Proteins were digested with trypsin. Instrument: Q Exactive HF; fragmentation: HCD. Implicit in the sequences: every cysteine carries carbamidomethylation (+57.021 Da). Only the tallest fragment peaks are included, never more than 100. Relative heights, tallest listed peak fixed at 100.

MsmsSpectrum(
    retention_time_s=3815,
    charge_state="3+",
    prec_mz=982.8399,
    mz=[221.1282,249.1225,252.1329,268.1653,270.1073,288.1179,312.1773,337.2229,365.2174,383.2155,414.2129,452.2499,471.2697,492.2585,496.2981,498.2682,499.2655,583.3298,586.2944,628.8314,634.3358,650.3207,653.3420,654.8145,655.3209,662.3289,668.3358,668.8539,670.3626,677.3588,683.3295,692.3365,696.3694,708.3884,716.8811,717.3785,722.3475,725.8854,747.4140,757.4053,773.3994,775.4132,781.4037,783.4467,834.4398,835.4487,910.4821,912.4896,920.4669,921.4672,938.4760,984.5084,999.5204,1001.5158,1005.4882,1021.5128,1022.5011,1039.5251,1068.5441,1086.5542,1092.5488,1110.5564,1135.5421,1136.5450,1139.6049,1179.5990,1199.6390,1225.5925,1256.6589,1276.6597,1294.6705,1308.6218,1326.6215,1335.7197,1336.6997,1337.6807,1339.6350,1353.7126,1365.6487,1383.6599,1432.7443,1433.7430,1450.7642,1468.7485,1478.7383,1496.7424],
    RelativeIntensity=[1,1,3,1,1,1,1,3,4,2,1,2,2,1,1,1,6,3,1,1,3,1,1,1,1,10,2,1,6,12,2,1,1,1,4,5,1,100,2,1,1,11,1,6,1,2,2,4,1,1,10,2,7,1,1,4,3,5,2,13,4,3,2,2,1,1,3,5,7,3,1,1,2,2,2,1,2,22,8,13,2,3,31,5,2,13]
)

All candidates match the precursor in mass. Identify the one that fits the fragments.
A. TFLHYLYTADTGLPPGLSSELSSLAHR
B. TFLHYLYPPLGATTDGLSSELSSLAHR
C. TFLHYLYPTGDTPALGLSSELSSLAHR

Option A: TFLHYLYTADTGLPPGLSSELSSLAHR.

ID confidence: 0.99
Fragment assignments:
* 221.1282 = a2
* 249.1225 = b2
* 252.1329 = internal PPG
* 268.1653 = internal GLP
* 270.1073 = internal TAD-H2O
* 288.1179 = internal TAD
* 312.1773 = y2
* 365.2174 = internal GLPP
* 383.2155 = y3
* 414.2129 = internal LHY
* 452.2499 = internal PPGLS
* 471.2697 = a4
* 496.2981 = y4
* 499.2655 = b4
* 583.3298 = y5
* 628.8314 = y12^2
* 634.3358 = a5
* 653.3420 = y6-NH3
* 654.8145 = b11-H2O^2
* 655.3209 = b11-H2O^2+i
* 662.3289 = b5
* 670.3626 = y6
* 677.3588 = y13^2
* 683.3295 = b12-H2O^2
* 692.3365 = b12^2
* 716.8811 = y14-H2O^2
* 717.3785 = y14-NH3^2
* 725.8854 = y14^2
* 747.4140 = a6
* 757.4053 = b6-H2O
* 775.4132 = b6
* 783.4467 = y7
* 910.4821 = a7
* 912.4896 = y8
* 920.4669 = b7-H2O
* 921.4672 = b7-H2O+i
* 938.4760 = b7
* 999.5204 = y9
* 1021.5128 = b8-H2O
* 1039.5251 = b8
* 1068.5441 = y10-H2O
* 1086.5542 = y10
* 1092.5488 = b9-H2O
* 1110.5564 = b9
* 1199.6390 = y11
* 1225.5925 = b10
* 1256.6589 = y12
* 1308.6218 = b11-H2O
* 1353.7126 = y13
* 1365.6487 = b12-H2O
* 1383.6599 = b12
* 1432.7443 = y14-H2O
* 1433.7430 = y14-NH3
* 1450.7642 = y14
* 1468.7485 = a13
* 1478.7383 = b13-H2O
* 1496.7424 = b13